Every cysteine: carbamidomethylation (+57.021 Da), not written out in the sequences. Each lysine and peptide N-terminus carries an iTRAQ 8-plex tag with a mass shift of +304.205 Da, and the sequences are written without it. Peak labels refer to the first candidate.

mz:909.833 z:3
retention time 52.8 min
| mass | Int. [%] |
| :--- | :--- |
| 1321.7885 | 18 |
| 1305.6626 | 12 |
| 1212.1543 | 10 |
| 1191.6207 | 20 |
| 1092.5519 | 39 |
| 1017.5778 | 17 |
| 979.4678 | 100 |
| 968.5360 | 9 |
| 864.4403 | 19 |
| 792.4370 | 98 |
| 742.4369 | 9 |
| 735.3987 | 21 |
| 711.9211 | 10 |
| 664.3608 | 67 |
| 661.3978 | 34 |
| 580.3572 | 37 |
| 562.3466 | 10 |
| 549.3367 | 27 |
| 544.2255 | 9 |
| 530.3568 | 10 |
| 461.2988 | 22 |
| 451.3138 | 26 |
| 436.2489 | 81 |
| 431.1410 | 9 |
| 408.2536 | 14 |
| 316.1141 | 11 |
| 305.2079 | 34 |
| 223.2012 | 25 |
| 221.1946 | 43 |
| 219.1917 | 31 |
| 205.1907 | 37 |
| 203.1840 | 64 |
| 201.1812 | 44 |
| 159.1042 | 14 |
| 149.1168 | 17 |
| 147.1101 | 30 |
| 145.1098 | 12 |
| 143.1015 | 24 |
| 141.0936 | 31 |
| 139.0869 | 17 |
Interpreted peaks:
  451.31 y1
  580.36 y2
  792.44 y4
  1321.79 y6
  661.40 y6(2+)
  711.92 y7(2+)
  436.25 b1
  549.34 b2
  664.36 b3
  735.40 b4
  864.44 b5
  979.47 b6
  1092.55 b7
  1191.62 b8
  1305.66 b9
  968.54 b12(2+)
  562.35 y2-H2O
  408.25 a1
  316.11 internal DAE
  431.14 internal DAED
  530.36 internal PK
  742.44 internal PKPD
Ranking:
1. MLDAEDIVNTPKPDEK (99%)
Elemental formula: C98[13C]21H199N28[15N]3O38S
Calculated monoisotopic mass: 2726.4929 Da
Bonds covered: 13 of 15
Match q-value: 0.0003
Order not fixed by the main ion series: P11-K12, P13-D14

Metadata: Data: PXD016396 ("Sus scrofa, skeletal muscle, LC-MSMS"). Sampled organism(s): Sus scrofa domesticus. The sample: run type: fraction series; strain: Duroc x Landrace x Large White crossbred; material: longissimus dorsi skeletal muscle; multiplexed diets: control (1.31% lysine), lysine deficiency (0.83% lysine), lysine rescue, pooled reference; fraction: 8. Digestion enzyme: trypsin. MS instrument: Orbitrap Fusion | fragmentation: HCD.